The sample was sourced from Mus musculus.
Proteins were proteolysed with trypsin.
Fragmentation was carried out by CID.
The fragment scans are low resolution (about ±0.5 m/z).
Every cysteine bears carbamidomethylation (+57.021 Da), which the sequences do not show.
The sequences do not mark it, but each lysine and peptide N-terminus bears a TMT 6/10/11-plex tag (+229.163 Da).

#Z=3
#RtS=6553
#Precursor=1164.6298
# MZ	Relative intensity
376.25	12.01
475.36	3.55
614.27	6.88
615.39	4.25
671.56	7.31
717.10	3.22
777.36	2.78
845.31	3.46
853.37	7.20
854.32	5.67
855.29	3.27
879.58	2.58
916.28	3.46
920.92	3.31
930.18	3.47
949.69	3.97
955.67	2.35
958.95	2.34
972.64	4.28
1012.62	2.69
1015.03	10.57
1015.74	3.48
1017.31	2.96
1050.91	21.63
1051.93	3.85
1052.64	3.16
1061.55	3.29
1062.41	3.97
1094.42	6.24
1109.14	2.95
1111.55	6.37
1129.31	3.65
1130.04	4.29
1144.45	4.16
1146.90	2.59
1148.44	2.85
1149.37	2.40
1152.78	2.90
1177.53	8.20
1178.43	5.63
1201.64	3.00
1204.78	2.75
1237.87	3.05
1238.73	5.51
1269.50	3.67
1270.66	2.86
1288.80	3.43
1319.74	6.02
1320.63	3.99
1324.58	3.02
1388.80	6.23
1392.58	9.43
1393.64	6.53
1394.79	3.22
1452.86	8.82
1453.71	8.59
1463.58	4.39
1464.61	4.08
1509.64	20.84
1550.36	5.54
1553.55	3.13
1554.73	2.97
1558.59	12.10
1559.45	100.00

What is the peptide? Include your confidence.
HDNVSILFADIVGFTGLASQCTAQELVK
Est. probability: 0.99

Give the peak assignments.
376.25 [y1], 475.36 [y2], 777.36 [b12^2], 845.31 [y5], 879.58 [b14^2], 1015.03 [b17^2], 1050.91 [b18^2], 1177.53 [y8], 1178.43 [y8+i], 1392.58 [y10], 1393.64 [y10+i], 1452.86 [b25^2], 1463.58 [y11], 1464.61 [y11+i], 1509.64 [b26^2], 1558.59 [b27^2 or y12-H2O]

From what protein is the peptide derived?
Adenylate cyclase type 1 (Adcy1, O88444), residues 298 to 325.